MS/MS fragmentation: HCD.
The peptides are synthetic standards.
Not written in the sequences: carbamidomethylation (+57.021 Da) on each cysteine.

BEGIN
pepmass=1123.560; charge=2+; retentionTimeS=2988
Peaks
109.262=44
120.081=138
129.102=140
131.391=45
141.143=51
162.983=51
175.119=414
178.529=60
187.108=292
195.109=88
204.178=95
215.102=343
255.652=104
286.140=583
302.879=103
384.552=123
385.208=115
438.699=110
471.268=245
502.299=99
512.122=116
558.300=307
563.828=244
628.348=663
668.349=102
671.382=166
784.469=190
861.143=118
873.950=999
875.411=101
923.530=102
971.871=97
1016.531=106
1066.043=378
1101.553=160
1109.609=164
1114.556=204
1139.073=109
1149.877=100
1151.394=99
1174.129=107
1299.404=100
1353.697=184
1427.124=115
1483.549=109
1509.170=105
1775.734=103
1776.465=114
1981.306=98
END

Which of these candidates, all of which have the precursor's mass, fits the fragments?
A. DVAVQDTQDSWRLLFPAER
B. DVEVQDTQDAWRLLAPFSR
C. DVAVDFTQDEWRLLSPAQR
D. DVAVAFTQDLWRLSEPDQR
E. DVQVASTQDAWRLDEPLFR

The answer is DVAVDFTQDEWRLLSPAQR, option C.

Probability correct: 99%
Matched peaks: 120.081 is imm F; 175.119 is y1; 187.108 is a2; 215.102 is b2; 286.140 is b3; 385.208 is b4; 471.268 is y4; 558.300 is y5; 563.828 is y9^2; 628.348 is y10^2; 671.382 is y6; 784.469 is y7; 873.950 is y14^2; 1066.043 is y18^2; 1109.609 is y9-17; 1114.556 is precursor-18^2; 1353.697 is y11-17